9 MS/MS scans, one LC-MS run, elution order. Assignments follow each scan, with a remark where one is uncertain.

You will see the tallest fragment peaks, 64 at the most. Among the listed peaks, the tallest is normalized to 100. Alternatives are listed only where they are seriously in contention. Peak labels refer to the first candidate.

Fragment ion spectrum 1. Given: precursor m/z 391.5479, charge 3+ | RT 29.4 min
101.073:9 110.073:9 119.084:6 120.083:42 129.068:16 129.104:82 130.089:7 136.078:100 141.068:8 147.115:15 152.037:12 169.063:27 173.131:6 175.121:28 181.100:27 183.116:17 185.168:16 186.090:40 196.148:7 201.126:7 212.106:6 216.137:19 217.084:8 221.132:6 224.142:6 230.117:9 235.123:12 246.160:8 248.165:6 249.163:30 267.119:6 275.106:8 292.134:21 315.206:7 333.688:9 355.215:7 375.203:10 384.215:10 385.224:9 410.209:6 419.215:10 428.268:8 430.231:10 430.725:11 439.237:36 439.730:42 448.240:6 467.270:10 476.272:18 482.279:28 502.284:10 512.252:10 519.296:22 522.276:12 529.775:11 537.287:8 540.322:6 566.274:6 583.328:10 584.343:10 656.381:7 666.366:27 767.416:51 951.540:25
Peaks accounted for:
ion	m/z
imm Q	101.073
imm F	120.083
imm Y	136.078
y1	175.121
a2	249.163
y5^2	333.688
y6-H2O^2	375.203
y6^2	384.215
y7-H2O^2	439.237
y7-NH3^2	439.730
y7^2	448.240
y4	519.296
y8^2	529.775
y5	666.366
y6	767.416
First choice: IYQTFESKR at M+1
Certainty: 99%
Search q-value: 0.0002

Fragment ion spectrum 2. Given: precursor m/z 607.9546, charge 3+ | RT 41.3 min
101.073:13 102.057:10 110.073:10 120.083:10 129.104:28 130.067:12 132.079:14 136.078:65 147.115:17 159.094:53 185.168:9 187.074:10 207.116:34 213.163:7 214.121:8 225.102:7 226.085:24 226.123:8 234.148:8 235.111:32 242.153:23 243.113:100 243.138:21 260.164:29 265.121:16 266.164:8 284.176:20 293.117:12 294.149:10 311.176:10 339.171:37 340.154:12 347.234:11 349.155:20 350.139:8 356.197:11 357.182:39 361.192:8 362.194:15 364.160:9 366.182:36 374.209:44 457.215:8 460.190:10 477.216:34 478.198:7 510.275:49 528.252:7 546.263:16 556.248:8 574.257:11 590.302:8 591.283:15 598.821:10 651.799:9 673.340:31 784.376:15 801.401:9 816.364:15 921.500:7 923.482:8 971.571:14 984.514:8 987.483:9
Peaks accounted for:
ion	m/z
a1	101.073
imm E	102.057
imm H	110.073
y1-H2O	129.104
imm Y	136.078
y1	147.115
imm W	159.094
int. GE	187.074
y3^2	207.116
b2-H2O	225.102
b2-NH3	226.085
b2	243.113
y2-H2O	266.164
y2	284.176
b3-NH3	339.171
int. YGE	350.139
b3	356.197
y4	510.275
y10^2	651.799
y5	673.340
y6-NH3	784.376
y6	801.401
b7-H2O	816.364
y7	987.483
First choice: QNLYGEEWQYPEHK at M+1
Certainty: 99%
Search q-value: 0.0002; Organism: Carnobacterium divergens

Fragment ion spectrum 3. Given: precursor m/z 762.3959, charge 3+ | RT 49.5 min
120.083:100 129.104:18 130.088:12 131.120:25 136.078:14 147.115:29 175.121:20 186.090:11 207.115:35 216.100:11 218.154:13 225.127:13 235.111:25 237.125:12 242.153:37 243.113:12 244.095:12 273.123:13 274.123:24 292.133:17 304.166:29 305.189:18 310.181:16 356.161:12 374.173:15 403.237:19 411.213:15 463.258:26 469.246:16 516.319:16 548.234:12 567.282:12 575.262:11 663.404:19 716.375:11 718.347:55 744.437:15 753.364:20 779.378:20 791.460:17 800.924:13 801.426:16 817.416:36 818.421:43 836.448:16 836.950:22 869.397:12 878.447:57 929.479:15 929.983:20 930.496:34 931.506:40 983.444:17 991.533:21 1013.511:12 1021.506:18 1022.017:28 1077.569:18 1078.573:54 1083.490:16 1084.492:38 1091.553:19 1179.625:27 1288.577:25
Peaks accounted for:
ion	m/z
imm F	120.083
imm Y	136.078
y1	175.121
b2-NH3	225.127
b2	242.153
y15^2	800.924
y15^2 M+1	801.426
y16^2	836.448
y16^2 M+1	836.950
y18^2	929.479
y18^2 M+1	929.983
y20-NH3^2	1013.511
y20^2	1022.017
First choice: LQGQGEAGINGGPHGDLYVVFR at M+1
Certainty: 55%
Also possible: none of these (confidence 45%)

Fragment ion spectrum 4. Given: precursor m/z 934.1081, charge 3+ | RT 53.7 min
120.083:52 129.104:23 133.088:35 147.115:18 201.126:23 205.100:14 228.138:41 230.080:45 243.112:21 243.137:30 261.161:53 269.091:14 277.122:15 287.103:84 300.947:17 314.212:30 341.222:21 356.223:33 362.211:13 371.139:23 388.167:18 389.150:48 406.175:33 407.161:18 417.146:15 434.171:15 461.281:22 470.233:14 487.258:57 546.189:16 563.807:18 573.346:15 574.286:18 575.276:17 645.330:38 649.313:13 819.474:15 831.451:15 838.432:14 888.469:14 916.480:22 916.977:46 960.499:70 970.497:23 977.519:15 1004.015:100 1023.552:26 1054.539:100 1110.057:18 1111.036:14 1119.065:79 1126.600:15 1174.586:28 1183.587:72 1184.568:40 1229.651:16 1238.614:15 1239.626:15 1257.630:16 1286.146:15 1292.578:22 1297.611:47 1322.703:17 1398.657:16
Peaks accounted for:
ion	m/z
imm F	120.083
y1-H2O	129.104
y1	147.115
int. GF	205.100
b2	230.080
y2	261.161
b3-H2O	269.091
int. FE	277.122
b3	287.103
a4	406.175
b4-NH3	417.146
b4	434.171
y4-NH3	470.233
y4	487.258
b5-NH3	546.189
y10^2	563.807
y5	574.286
y6	645.330
y14^2	831.451
y15^2	888.469
y16^2	916.977
y17^2	960.499
y9	970.497
y18^2	1004.015
y19^2	1054.539
y20-H2O^2	1110.057
y20^2	1119.065
y10	1126.600
y21-H2O^2	1174.586
y21^2	1183.587
First choice: DNGFEETSSGNFQFIRPLDASPENK at M+1
Certainty: 90%
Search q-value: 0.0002; Organism: Carnobacterium divergens

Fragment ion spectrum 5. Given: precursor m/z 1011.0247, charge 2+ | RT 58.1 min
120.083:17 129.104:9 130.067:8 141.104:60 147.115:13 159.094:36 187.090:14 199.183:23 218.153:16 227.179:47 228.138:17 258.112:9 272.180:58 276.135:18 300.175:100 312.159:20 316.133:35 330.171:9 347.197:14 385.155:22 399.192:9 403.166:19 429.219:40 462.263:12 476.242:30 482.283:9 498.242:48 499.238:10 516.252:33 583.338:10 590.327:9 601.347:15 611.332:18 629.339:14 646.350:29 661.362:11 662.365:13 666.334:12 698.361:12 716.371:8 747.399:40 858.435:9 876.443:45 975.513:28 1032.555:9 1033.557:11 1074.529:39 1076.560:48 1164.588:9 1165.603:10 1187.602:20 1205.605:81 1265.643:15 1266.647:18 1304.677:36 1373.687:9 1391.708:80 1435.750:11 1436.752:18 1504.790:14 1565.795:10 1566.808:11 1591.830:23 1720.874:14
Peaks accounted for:
ion	m/z
y1-H2O	129.104
y1	147.115
imm W	159.094
y2	218.153
a2	272.180
b2	300.175
int. WE	316.133
y3-NH3	330.171
y3	347.197
int. WES-H2O	385.155
int. WES	403.166
b3	429.219
y4	476.242
b4-H2O	498.242
b4	516.252
a5	601.347
b5-H2O	611.332
b5	629.339
y6	646.350
b6-H2O	698.361
b6	716.371
y7	747.399
y8-H2O	858.435
y8	876.443
y9	975.513
y10	1076.560
y11-H2O	1187.602
y11	1205.605
y12	1304.677
y13-H2O	1373.687
y13	1391.708
y14	1504.790
y15	1591.830
y16	1720.874
First choice: IWESLSVETVETGIEEAK at M+1
Certainty: 99%
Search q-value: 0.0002; Organism: Carnobacterium divergens

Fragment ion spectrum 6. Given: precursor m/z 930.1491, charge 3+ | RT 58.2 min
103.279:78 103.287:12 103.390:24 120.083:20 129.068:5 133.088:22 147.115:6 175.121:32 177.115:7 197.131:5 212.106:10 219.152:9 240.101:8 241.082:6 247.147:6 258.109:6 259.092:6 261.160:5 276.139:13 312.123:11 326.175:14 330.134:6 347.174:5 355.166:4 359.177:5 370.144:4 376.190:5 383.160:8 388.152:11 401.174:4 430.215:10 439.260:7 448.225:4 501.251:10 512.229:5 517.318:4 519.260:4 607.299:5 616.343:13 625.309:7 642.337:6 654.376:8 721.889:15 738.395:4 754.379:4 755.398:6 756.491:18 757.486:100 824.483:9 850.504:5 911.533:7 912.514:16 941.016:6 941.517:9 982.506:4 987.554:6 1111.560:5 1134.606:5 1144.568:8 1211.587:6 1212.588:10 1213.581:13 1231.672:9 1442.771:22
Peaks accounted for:
ion	m/z
imm F	120.083
b2	129.068
y1	175.121
b3	276.139
int. PVE	326.175
b4	347.174
int. NPF	359.177
b5-H2O	430.215
int. PVEI	439.260
b5	448.225
b6-H2O	501.251
y5	517.318
b6	519.260
y11^2	616.343
y6	654.376
y13^2	721.889
y8	824.483
y17^2	941.016
y17^2 M+1	941.517
y9	987.554
y10	1134.606
b14-H2O	1213.581
y11	1231.672
y13	1442.771
First choice: AGFATAGGSDAPVEIPNPFYGIHAAVTR at M+2
Certainty: 99%
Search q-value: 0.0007

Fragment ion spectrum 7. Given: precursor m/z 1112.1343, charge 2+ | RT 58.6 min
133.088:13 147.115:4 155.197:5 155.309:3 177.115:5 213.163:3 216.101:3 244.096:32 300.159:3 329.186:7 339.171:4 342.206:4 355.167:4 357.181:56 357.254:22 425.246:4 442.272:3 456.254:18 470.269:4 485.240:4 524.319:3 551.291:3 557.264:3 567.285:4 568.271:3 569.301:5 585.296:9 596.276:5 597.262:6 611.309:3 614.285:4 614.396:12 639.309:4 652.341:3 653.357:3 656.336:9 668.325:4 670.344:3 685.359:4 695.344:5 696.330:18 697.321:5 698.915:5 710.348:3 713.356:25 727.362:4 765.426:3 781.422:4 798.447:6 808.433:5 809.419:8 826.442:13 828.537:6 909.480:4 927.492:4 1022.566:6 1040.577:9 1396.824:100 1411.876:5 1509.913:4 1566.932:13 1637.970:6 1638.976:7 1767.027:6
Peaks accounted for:
ion	m/z
y1	147.115
int. LV	213.163
a2	216.101
b2	244.096
int. VEA	300.159
a3	329.186
b3-H2O	339.171
int. ELV	342.206
int. PQE	355.167
b3	357.181
y3	357.254
b4	456.254
b5-H2O	567.285
b5-NH3	568.271
int. PQETI	569.301
b5	585.296
y6	614.396
b6-NH3	639.309
b6	656.336
a7	685.359
b7-H2O	695.344
b7-NH3	696.330
y13^2	698.915
b7	713.356
a8	798.447
b8-H2O	808.433
b8-NH3	809.419
b8	826.442
y8	828.537
y13	1396.824
y14	1509.913
y15	1566.932
y16	1637.970
y16 M+1	1638.976
y17	1767.027
First choice: NELVEAGIPQETITISGIPIK at M+1
Certainty: 99%
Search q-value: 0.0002; Organism: Carnobacterium divergens

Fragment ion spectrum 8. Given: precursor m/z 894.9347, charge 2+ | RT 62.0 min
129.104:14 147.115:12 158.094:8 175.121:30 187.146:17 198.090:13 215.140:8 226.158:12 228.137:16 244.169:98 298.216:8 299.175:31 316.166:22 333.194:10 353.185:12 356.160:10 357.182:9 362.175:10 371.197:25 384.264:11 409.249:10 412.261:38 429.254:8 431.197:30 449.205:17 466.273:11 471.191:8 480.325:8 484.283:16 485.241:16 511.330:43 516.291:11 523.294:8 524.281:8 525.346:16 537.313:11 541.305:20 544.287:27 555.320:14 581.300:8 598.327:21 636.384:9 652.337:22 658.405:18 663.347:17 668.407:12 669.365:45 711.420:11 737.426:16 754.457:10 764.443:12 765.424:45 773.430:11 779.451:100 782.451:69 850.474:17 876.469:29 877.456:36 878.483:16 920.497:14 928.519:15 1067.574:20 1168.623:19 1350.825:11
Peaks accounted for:
ion	m/z
y1-H2O	129.104
y1	147.115
b3-H2O	198.090
y2-H2O	226.158
y2	244.169
b5-H2O	356.160
b6-H2O	471.191
y5	511.330
y6	658.405
y7	773.430
y8	920.497
y9	1067.574
y10	1168.623
First choice: GSAGTDMTFFDFPGIPK at M+1
Certainty: 99%
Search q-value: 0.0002

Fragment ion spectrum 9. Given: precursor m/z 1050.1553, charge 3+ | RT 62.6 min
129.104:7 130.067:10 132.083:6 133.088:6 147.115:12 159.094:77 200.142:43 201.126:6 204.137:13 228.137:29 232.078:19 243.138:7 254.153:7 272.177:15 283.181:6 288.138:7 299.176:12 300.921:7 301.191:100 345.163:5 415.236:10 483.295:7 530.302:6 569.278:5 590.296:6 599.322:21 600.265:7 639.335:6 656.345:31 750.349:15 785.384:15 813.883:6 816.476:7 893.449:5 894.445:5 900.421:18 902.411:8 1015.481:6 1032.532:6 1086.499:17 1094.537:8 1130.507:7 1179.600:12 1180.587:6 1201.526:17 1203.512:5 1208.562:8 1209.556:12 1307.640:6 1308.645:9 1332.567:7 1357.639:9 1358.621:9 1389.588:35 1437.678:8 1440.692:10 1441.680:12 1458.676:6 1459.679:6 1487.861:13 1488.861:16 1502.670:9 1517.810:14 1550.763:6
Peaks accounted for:
ion	m/z
y1-H2O	129.104
y1	147.115
imm W	159.094
a2	200.142
y2	204.137
b2	228.137
y3-H2O	283.181
int. TW	288.138
b3	299.176
y3	301.191
y4	415.236
y6	599.322
b6	600.265
y7	656.345
y8	785.384
y9	900.421
b10	1015.481
y10	1086.499
b11	1130.507
y11	1201.526
y12	1332.567
b13	1357.639
y25-NH3^2	1358.621
y13	1389.588
b14-H2O	1440.692
b14	1458.676
b14 M+1	1459.679
y14	1502.670
First choice: NIADGESSQLDNLTWLGMDWDEGPSNPGK at M+2
Certainty: 95%
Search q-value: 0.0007; Organism: Carnobacterium divergens

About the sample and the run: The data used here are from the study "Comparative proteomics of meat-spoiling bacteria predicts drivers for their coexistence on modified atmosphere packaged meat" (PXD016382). Recorded for this sample: material: bacterial cells; medium: meat simulation medium; time: exponential growth phase. Protein cleavage by trypsin. The measurements used Q Exactive HF-X as the mass spectrometer and HCD for fragmentation.